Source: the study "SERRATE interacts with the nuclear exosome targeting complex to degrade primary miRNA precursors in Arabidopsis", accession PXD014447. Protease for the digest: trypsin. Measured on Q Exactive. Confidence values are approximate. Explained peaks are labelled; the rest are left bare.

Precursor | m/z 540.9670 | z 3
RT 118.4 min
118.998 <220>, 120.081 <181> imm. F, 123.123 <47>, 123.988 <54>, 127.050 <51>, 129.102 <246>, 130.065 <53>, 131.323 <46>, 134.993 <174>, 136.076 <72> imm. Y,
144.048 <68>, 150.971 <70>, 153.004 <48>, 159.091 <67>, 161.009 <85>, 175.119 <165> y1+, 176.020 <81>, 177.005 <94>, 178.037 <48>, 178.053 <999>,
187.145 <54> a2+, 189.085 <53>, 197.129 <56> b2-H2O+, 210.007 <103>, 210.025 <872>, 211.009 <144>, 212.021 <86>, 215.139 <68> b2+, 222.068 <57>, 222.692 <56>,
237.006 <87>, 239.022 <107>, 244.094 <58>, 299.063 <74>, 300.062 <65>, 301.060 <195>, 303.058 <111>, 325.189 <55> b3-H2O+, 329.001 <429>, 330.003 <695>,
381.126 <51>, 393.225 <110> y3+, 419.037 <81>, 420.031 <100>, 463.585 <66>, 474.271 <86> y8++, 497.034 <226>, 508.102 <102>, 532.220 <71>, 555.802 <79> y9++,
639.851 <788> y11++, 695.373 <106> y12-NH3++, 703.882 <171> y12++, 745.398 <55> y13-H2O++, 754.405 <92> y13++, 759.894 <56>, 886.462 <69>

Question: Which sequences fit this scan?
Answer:
1) LTQPAYVALRDAFR 0.99

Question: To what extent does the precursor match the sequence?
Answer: The m/z calculates to 540.9667, so the error is +0.5 ppm.

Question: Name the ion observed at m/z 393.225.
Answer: m/z 393.225 corresponds to y3+, i.e. the last 3 residues (AFR), charge 1+.

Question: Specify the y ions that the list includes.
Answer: y1, y3, y8, y9, y11, y12 and y13.